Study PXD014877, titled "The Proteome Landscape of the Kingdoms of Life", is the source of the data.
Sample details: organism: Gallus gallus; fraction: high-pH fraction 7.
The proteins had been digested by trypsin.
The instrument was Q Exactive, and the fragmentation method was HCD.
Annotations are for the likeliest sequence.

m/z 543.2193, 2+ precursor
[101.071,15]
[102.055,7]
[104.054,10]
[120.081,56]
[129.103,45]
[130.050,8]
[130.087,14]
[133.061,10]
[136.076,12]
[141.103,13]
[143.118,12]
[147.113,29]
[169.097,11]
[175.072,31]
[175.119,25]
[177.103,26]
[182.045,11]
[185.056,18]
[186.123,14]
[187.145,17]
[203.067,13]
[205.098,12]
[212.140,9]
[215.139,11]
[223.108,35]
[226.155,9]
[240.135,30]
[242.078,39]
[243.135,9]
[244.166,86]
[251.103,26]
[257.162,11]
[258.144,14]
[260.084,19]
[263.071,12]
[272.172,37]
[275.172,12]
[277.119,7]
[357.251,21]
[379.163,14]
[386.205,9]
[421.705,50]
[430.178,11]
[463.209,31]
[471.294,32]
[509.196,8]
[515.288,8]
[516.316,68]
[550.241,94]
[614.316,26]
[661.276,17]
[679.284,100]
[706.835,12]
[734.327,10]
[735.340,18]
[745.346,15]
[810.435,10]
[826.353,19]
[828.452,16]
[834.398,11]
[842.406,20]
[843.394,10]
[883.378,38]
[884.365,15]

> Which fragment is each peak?
679.28 → y6
550.24 → y5
120.08 → immonium F
242.08 → b3-18
883.38 → y8
175.07 → a2
463.21 → y4
175.12 → y1
826.35 → y7
185.06 → b2-18
661.28 → y6-18
203.07 → b2
102.06 → immonium E

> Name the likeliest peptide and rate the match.
DSGFESGAC[Carbamidomethyl]R - 0.99

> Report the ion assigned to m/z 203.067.
m/z 203.067 represents b2, namely the first 2 residues (DS), charge 1+.

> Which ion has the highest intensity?
m/z: 679.284 | Ion: y6 | Description: the last 6 residues (ESGACR), charge 1+

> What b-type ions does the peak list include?
b2.

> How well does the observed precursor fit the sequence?
Against the calculated m/z of 543.2195, the error is -0.3 ppm.